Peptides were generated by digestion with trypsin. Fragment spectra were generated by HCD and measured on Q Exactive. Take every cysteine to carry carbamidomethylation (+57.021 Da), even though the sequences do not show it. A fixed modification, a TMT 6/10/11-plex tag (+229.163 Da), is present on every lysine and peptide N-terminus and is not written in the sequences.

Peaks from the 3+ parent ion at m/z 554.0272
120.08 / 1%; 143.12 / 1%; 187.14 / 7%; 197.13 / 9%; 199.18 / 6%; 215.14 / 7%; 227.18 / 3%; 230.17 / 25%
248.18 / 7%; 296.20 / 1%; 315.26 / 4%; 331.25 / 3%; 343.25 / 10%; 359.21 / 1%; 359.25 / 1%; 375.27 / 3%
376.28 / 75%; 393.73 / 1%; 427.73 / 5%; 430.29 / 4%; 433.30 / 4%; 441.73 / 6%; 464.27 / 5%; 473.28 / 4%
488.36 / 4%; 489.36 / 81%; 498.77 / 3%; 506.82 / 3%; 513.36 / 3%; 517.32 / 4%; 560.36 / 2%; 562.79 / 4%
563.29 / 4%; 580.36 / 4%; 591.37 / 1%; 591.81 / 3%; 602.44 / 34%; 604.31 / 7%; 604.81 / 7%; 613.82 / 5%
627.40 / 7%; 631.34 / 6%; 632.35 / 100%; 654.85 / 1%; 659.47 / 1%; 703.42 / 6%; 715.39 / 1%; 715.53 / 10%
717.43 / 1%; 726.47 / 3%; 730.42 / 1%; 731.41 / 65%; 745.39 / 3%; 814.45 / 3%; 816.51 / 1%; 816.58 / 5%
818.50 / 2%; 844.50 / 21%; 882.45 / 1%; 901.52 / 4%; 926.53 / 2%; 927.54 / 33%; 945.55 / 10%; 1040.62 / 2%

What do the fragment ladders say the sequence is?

The precursor ion (m/z 554.0272, charge 3+) has a neutral mass of 1659.060 Da.

y ladder, read from the C-terminal end, beginning with water plus a proton (19.018):
y1 376.28: +357.26 = K(+229.16)
y2 489.36: +113.08 = L/I
y3 602.44: +113.08 = L/I
y4 715.53: +113.09 = L/I
y5 816.58: +101.05 = T
Gap from the last y ion to MH+: 843.49 = unidentified residues

b series from the N-terminal end, starting value H+ (1.007):
b1 343.25: +342.24 = L/I with the terminal +229.16
b2 430.29: +87.04 = S
b3 517.32: +87.03 = S
b4 632.35: +115.03 = D
b5 731.41: +99.06 = V
b6 844.50: +113.09 = L/I
b7 945.55: +101.05 = T

The spectrum matches LSSDVLTLLIK, whose calculated mass is 1659.059 Da. Caveat: nothing in these steps tells L from I.

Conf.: confident
Annotated peaks: 187.14 (internal LT-CO); 197.13 (internal LT-H2O); 199.18 (internal LL-CO); 215.14 (internal LT); 227.18 (internal LL); 230.17 (intact tag); 315.26 (a1+); 343.25 (b1+); 359.25 (y1-NH3+); 376.28 (y1+); 430.29 (b2+); 489.36 (y2+); 517.32 (b3+); 602.44 (y3+); 632.35 (b4+); 703.42 (a5+); 715.53 (y4+); 731.41 (b5+); 816.58 (y5+); 844.50 (b6+); 927.54 (b7-H2O+); 945.55 (b7+); 1040.62 (b8-H2O+)